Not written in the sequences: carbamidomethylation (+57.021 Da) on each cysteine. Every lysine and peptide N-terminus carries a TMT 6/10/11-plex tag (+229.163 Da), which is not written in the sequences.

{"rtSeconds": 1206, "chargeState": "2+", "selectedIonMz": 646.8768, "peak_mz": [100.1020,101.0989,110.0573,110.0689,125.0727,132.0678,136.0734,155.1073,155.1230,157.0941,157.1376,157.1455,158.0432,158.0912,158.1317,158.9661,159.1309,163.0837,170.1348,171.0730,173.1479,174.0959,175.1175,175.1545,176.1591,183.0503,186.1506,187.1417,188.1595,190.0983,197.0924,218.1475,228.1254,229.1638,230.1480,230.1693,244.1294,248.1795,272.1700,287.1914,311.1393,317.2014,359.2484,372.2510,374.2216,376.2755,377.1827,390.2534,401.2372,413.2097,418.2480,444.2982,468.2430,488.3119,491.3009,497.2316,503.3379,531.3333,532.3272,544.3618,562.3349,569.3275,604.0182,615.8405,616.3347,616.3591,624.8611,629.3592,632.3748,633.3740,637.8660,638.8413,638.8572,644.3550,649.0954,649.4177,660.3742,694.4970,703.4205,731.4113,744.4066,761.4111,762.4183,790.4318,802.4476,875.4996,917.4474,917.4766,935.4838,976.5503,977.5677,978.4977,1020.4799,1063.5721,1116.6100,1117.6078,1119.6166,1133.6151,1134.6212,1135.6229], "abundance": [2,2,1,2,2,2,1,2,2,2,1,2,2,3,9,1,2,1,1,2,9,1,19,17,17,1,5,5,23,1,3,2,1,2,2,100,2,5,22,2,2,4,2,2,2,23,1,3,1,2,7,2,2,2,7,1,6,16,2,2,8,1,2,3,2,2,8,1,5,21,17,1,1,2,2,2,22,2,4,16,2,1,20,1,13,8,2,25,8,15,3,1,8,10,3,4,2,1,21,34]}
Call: STLEAADK
Confidence: almost certain, 99%
Alternative assignments: n/a
Elemental formula: C50[13C]8H99N11[15N]2O19
Error: +0.1 ppm
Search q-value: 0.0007
Protein match: Iron-sulfur cluster assembly protein (HaLaN_06046, A0A699YKD0)
Location: 20-27
Neutral mass: 1291.739 Da
Residues the ladder does not order: none
Assignments: 230.1693 = cleaved tag, 317.2014 = b1, 359.2484 = y1-NH3, 376.2755 = y1, 390.2534 = a2, 418.2480 = b2, 491.3009 = y2, 503.3379 = a3, 531.3333 = b3, 562.3349 = y3, 632.3748 = a4, 633.3740 = y4, 637.8660 = prec-H2O 2+, 660.3742 = b4, 703.4205 = a5, 731.4113 = b5, 744.4066 = y5-H2O, 762.4183 = y5, 802.4476 = b6, 875.4996 = y6, 917.4766 = b7, 976.5503 = y7

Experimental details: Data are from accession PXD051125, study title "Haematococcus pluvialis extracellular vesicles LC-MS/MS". Proteins were cut into peptides with trypsin.